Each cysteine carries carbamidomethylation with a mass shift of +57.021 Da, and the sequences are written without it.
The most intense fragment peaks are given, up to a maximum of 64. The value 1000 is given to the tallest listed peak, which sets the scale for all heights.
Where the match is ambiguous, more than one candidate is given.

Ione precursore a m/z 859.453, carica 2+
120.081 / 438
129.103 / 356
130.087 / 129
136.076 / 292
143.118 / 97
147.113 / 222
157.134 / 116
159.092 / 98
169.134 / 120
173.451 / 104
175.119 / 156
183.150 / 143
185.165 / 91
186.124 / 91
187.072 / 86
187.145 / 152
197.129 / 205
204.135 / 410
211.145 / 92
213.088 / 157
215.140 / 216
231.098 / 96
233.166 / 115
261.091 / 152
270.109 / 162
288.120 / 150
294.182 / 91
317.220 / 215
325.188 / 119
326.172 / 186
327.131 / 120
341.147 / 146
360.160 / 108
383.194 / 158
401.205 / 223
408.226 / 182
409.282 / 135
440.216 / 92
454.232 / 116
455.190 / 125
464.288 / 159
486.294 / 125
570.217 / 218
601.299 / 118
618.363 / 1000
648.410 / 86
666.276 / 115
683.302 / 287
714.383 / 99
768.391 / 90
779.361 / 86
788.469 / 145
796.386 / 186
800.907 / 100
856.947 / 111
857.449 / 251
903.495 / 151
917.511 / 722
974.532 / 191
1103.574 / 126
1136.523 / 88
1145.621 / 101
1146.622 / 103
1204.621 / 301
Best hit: LTEGITEADGIPLNFK
Posterior probability: 0.99
Modifications: none
Elemental formula: C77H124N18O26
Calculated mass: 1716.8934 Da
Cleavages seen: 11 of 15
Observed mass: 1716.891 Da
Assigned peaks: 618.363 y5, 120.081 imm(F), 129.103 y1-H2O, 1204.621 y11, 401.205 b4, 147.113 y1, 215.140 b2, 197.129 b2-H2O, 974.532 y9, 326.172 b3-H2O, 408.226 y3, 270.109 int. TEG-H2O, 383.194 b4-H2O, 187.145 a2, 903.495 y8, 288.120 int. TEG, 788.469 y7, 130.087 y1-NH3, 1103.574 y10, 325.188 int. PLN, 294.182 y2

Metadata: Experimental condition: organism: mouse cecal microbiota; treatment: 100% U-13C glucose labelling; medium: deoxygenated M9 medium with 0.3 g/L sodium thioglycolate; setting: anaerobic incubation. The proteins were cleaved with trypsin. Acquisition details: instrument Orbitrap Fusion Lumos, fragmentation HCD.